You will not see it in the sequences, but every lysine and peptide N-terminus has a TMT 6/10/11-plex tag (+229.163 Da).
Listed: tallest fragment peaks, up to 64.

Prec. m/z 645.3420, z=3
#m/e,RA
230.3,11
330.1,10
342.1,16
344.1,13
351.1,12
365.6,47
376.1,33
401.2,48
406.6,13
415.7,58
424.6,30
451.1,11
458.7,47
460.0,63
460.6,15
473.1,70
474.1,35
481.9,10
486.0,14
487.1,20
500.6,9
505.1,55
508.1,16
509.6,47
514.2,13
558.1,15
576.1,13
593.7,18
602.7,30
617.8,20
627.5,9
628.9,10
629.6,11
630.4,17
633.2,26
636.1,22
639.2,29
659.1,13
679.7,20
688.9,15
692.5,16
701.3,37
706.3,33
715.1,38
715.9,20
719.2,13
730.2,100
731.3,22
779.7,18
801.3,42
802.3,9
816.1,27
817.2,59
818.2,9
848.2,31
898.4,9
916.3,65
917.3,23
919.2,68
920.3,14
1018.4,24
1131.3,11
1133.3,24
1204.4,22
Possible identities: {"GETTTEAVDAAT[Dehydrated]AEK": "fairly high, 85%", "none of these": "very low, 15%"}
Formula: C76[13C]8H138N18[15N]2O31
Calculated mass: 1933.0046 Da
Explained intensity: 63%
Precursor neutral mass: 1933.004 Da
Order not shown by the fragments: G1-T5
Assignments: y_5 (730.2); b_7 (919.2); y_7 (916.3); b_7^2 (460.0); y_2 (505.1); y_6^2 (401.2); y_7^2 (458.7); y_5^2 (365.6); b_8^2 (509.6); y_6 (801.3); b_13^2 (715.1); y_1 (376.1); b_13-18^2 (706.3); b_6 (848.2); b_10^2 (602.7); precursor-18^3 (639.2); b_8 (1018.4); b_9 (1133.3); y_7 13C (917.3); b_10 (1204.4); y_5 13C (731.3); b_12^2 (679.7); y_2-18 (487.1); b_14^2 (779.7); b_10-18^2 (593.7); y_8^2 (508.1); b_7 13C (920.3); b_5 (719.2); y_4 or y_11^2 (659.1); y_3 (576.1); b_7-18^2 (451.1); y_4^2 (330.1); y_6 13C (802.3); b_8-18^2 (500.6)

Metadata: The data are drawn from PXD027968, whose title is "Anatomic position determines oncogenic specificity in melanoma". The sample was prepared from Homo sapiens. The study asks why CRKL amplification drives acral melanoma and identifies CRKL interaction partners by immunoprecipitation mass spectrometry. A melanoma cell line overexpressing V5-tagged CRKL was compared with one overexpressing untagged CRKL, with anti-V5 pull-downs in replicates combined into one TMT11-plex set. Experimental condition: strain: WM3918; material: melanoma cells; genotype: CRKL overexpression; extract: anti-V5 immunoprecipitation; multiplexed groups: V5-tagged CRKL bait (6 replicates) and untagged CRKL control (5 replicates). The digestion used trypsin. Spectra were recorded on Orbitrap Fusion Lumos using CID fragmentation. Fragments were measured at unit resolution, so match them within 0.5 m/z.